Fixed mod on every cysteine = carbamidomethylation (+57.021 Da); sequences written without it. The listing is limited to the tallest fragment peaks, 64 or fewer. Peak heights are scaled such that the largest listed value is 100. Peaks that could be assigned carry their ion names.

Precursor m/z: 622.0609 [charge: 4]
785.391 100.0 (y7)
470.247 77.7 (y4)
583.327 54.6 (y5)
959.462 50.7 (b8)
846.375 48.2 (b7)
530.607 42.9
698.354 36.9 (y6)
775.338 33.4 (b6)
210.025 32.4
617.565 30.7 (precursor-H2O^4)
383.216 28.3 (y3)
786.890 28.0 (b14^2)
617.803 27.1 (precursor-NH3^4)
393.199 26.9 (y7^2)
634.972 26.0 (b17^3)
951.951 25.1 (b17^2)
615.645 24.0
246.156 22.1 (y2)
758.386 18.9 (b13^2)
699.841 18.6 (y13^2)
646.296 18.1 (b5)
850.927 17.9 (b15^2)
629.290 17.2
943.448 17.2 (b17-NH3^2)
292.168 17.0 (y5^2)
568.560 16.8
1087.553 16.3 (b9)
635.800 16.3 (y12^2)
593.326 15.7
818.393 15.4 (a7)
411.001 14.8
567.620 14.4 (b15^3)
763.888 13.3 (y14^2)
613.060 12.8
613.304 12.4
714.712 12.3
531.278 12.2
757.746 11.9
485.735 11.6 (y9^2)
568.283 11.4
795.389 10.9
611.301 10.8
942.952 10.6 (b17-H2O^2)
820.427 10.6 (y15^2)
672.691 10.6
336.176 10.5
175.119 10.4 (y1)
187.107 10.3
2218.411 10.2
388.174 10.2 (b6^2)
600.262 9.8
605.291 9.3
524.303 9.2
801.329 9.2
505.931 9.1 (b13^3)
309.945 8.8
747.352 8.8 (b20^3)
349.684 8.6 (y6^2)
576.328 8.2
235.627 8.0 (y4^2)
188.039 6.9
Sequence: LRCSEEALKKANDGQSDLSHAR
Chance of being right: 0.99
Chemical formula: C100H169N35O37S
Monoisotopic mass: 2484.2139 Da
Precursor mass error: +0.2 ppm
Share of listed intensity explained: 71%
Backbone bonds with an ion: 15 of 21
Residues the ladder does not order: L1-E5, A11-D13

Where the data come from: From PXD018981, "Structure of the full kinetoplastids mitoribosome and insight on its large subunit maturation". The study's record names Leishmania tarentolae and Trypanosoma cruzi cruzi. Measurements were performed with Q Exactive as the instrument.